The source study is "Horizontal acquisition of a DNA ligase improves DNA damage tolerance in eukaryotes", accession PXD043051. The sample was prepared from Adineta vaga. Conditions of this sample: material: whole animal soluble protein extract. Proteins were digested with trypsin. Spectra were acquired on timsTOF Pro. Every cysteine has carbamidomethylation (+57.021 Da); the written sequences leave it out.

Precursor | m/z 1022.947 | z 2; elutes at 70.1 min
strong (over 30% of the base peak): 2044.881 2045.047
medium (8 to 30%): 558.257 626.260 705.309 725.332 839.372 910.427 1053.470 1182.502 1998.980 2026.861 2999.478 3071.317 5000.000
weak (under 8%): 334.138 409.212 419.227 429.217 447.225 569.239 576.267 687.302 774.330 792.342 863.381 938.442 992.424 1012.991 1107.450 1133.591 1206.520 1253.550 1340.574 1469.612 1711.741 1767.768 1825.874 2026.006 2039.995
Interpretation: EFGLEESAEDVNVGCFDK, 0.99
Explained intensity: 60%
Bonds covered: 13 of 17
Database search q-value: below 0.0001
Measured neutral mass: 2043.879 Da
Annotation:
334.138,b3
409.212,y3
419.227,a4
429.217,b4-H2O
447.225,b4
558.257,b5-H2O
569.239,y4
576.267,b5
626.260,y5
687.302,b6-H2O
705.309,b6
725.332,y6
774.330,b7-H2O
792.342,b7
839.372,y7
863.381,b8
938.442,y8
992.424,b9
1053.470,y9
1107.450,b10
1182.502,y10
1206.520,b11
1253.550,y11
1340.574,y12
1469.612,y13
1711.741,y15
2044.881,p